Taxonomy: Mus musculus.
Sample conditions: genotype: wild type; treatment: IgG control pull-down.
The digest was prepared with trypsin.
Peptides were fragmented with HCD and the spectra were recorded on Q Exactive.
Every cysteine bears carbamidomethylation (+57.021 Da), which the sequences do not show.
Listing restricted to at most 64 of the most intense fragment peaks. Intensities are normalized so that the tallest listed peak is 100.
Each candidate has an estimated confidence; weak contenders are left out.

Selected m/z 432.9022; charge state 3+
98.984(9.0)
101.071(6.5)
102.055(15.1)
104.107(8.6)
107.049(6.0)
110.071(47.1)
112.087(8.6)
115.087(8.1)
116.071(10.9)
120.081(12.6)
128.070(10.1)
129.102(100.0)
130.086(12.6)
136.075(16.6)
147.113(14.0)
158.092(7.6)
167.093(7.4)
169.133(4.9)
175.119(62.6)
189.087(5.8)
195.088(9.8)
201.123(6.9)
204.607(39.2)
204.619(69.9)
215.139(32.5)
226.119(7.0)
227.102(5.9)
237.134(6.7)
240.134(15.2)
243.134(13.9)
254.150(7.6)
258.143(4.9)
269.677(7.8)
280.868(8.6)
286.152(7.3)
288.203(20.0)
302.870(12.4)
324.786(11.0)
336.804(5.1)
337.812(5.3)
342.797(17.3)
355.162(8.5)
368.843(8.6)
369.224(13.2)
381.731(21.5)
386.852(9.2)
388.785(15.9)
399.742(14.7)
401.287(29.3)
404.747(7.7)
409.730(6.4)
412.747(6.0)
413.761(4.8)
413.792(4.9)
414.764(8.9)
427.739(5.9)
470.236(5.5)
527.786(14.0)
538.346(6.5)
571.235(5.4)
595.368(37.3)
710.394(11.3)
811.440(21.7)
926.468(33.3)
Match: IEKDTDGHLIR [very high]
Elemental formula: C55H93N17O19
Monoisotopic mass: 1295.6834 Da
Explained intensity: 37%
Cleavages seen: 9 of 10
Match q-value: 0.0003
Measured neutral mass: 1295.685 Da
Order taken from the database: I1-E2
Fragment annotation:
* 102.055 = immonium E
* 110.071 = immonium H
* 112.087 = immonium R-NH3
* 158.092 = y1-NH3
* 175.119 = y1
* 215.139 = a2
* 243.134 = b2
* 269.677 = y4^2
* 288.203 = y2
* 401.287 = y3
* 527.786 = y9^2
* 538.346 = y4
* 595.368 = y5
* 710.394 = y6
* 811.440 = y7
* 926.468 = y8